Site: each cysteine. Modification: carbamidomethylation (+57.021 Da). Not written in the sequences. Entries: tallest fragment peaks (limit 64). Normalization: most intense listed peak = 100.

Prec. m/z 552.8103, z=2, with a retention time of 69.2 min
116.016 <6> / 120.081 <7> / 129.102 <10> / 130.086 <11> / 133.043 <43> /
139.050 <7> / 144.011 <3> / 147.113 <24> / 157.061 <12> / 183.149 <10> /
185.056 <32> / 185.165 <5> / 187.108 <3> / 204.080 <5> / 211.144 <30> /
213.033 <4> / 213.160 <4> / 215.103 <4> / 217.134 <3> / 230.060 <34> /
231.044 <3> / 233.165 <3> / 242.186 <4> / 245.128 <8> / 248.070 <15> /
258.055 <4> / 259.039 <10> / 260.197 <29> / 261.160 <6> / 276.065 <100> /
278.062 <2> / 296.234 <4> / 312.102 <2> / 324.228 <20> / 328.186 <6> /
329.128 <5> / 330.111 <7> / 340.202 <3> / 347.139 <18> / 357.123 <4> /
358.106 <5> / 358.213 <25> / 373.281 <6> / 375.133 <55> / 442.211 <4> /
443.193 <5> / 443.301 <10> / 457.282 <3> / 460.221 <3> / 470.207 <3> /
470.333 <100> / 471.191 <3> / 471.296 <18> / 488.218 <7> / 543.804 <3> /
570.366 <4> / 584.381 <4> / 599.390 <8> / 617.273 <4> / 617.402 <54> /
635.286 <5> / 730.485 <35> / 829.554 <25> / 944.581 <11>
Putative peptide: CDVIFPLIK
Estimated probability: 99%
Modifications: only the fixed ones
Elemental formula: C52H85N11O13S
Theoretical neutral mass: 1103.6049 Da
Error: +1.0 ppm
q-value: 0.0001
Taxon: Dehalobacter restrictus
Precursor neutral mass: 1103.606 Da
Peak assignments:
- 276.065: b2
- 470.333: y4
- 375.133: b3
- 617.402: y5
- 133.043: a1
- 730.485: y6
- 211.144: int. PL
- 260.197: y2
- 358.213: int. IFP
- 829.554: y7
- 147.113: y1
- 324.228: int. PLI
- 347.139: a3
- 471.296: int. IFPL
- 248.070: a2
- 944.581: y8
- 130.086: y1-NH3
- 183.149: int. PL-CO
- 129.102: y1-H2O
- 245.128: int. FP
- 120.081: Imm-F
- 488.218: b4
- 373.281: y3
- 328.186: int. DVI
- 261.160: int. IF
- 185.165: int. VI-CO
- 635.286: b5
- 213.160: int. VI
- 215.103: int. DV
- 258.055: b2-H2O
- 617.273: b5-H2O
- 357.123: b3-H2O
- 242.186: y2-H2O
- 460.221: a4
- 233.165: int. IF-CO
- 187.108: int. DV-CO
- 470.207: b4-H2O
- 543.804: p-H2O^2+
- 217.134: int. FP-CO
- 457.282: int. VIFP

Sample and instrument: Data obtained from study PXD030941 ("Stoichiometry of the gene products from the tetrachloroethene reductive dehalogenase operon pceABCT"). Origin (species): Dehalobacter restrictus. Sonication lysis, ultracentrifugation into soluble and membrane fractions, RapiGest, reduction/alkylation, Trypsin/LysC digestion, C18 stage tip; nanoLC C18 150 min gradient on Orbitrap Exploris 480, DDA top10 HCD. Proteolysis was carried out with trypsin. The instrument was Orbitrap Exploris 480, and the fragmentation method was HCD.